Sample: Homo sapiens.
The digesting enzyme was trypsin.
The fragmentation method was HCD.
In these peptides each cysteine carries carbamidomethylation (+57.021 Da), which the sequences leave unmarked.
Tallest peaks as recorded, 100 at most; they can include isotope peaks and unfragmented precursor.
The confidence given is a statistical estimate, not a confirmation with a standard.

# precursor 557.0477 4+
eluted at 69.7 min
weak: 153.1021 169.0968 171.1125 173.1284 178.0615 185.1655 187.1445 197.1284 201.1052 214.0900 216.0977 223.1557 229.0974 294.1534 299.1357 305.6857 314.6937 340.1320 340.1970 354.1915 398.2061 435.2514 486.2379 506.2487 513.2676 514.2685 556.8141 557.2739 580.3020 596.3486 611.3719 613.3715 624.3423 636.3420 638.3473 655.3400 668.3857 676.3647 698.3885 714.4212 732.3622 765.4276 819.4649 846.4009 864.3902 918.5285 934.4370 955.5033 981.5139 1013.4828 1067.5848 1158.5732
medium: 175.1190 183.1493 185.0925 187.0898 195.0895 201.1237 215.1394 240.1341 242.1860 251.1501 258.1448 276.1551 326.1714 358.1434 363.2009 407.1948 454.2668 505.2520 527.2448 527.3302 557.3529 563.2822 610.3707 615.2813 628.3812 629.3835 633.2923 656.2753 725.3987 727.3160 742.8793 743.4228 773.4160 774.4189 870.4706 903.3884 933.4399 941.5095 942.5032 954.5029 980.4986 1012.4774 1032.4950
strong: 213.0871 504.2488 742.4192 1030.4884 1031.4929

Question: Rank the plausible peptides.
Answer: RKLETNPDIKPSNVEPMEK
Reliability: almost certain

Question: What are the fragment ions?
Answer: y4+ 504.2488 | y9+ 1030.4884 | int(PD) 213.0871 | b6+ 742.4192 | y9+ 13C 1031.4929 | int(PDI) 326.1714 | y4+ 13C 505.2520 | b5+ 628.3812 | y2-H2O+ 258.1448 | b6+ 13C 743.4228 | y2+ 276.1551 | b5-H2O+ 610.3707 | int(EPM) 358.1434 | b4+ 527.3302 | int(PS) 185.0925 | y9+ 13C2 1032.4950 | b6-NH3+ 725.3987 | b8+ 954.5029 | y5-H2O+ 615.2813 | y5+ 633.2923 | int(KL) 242.1860 | y3+ 407.1948 | b6-NH3++ 363.2009 | y8+ 933.4399 | int(PDIK) 454.2668 | y9-H2O+ 1012.4774 | b5+ 13C 629.3835 | int(PSNVE) 527.2448 | int(PSNV) 398.2061 | int(PSN) 299.1357 | y6+ 732.3622 | b5-H2O+ 13C 611.3719 | b5-H2O++ 305.6857 | b8+ 13C 955.5033 | y7+ 846.4009 | y9-H2O+ 13C 1013.4828 | int(PD) 13C 214.0900 | b9+ 1067.5848 | y11++ 636.3420 | y10+ 1158.5732 | b5++ 314.6937 | a6+ 714.4212 | int(TN) 216.0977 | int(EPM-H2O) 340.1320 | y8+ 13C 934.4370 | y4-H2O+ 486.2379 | b11-NH3++ 638.3473